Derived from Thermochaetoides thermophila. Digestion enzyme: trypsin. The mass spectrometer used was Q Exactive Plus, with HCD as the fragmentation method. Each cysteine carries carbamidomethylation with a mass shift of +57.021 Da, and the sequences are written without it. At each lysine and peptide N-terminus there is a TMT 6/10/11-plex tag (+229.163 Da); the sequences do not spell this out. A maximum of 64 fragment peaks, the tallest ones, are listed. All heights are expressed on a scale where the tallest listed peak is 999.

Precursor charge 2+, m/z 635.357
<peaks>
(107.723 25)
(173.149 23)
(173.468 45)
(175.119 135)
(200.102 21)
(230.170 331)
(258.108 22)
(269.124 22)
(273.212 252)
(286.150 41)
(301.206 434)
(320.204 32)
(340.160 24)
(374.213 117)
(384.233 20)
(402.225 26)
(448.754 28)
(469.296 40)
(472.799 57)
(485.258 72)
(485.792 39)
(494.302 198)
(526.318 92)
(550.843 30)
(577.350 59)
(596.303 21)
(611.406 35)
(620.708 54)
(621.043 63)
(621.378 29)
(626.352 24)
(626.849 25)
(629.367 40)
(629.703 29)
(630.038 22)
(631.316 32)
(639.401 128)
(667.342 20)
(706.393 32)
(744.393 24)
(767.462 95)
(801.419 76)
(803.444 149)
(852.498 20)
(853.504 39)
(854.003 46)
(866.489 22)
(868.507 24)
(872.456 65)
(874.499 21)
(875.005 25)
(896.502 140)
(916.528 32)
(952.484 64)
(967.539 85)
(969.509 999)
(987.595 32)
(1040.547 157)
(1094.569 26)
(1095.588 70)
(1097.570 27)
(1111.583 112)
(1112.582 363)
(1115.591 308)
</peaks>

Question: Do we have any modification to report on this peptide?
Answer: Nope.

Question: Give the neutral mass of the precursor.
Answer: Evaluating 2 × (m/z − 1.00728) gives 1268.699 Da.

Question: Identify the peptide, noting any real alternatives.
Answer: APAGLQEAQR
Reliability: near certain, 99%

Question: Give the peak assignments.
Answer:
ion	m/z
y1	175.12
int(AQ)	200.10
tag ion	230.17
int(QE)	258.11
a1	273.21
y2-NH3	286.15
b1	301.21
y3	374.21
b3	469.30
y9²⁺	485.26
b4	526.32
int(PAGLQE)	596.30
a5	611.41
prec-H2O²⁺	626.35
prec-NH3²⁺	626.85
y5	631.32
b5	639.40
y6	744.39
b6	767.46
y7	801.42
a7	868.51
y8	872.46
b7	896.50
y9-NH3	952.48
b8	967.54
y9	969.51
b9	1095.59